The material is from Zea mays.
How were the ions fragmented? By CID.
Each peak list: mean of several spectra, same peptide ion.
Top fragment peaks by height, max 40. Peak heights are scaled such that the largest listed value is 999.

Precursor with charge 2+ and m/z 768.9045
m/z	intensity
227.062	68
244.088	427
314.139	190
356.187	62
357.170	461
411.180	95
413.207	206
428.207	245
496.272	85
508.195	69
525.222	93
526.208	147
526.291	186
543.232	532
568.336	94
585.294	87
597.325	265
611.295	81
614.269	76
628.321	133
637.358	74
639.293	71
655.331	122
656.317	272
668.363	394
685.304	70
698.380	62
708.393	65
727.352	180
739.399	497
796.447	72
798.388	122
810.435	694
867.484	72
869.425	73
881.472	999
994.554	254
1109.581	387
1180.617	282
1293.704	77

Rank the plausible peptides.
DQLADIAAAAALVSAH 99%

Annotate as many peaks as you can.
- b2-NH3, 227.062
- b2, 244.088
- y3, 314.139
- b3, 357.170
- b4-NH3, 411.180
- y4, 413.207
- b4, 428.207
- b5-H2O, 525.222
- b5-NH3, 526.208
- y5, 526.291
- b5, 543.232
- y6, 597.325
- a6, 628.321
- b6-NH3, 639.293
- b6, 656.317
- y7, 668.363
- b7, 727.352
- y8, 739.399
- b8, 798.388
- y9, 810.435
- b9, 869.425
- y10, 881.472
- y11, 994.554
- y12, 1109.581
- y13, 1180.617
- y14, 1293.704

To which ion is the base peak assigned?
For m/z 881.472, the assignment is y10: the last 10 residues (AAAAALVSAH), charge 1+.

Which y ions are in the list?
y3, y4, y5, y6, y7, y8, y9, y10, y11, y12, y13 and y14.

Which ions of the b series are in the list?
b2, b3, b4, b5, b6, b7, b8 and b9.

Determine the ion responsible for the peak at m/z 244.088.
m/z 244.088 is due to b2, that is, the first 2 residues (DQ), charge 1+.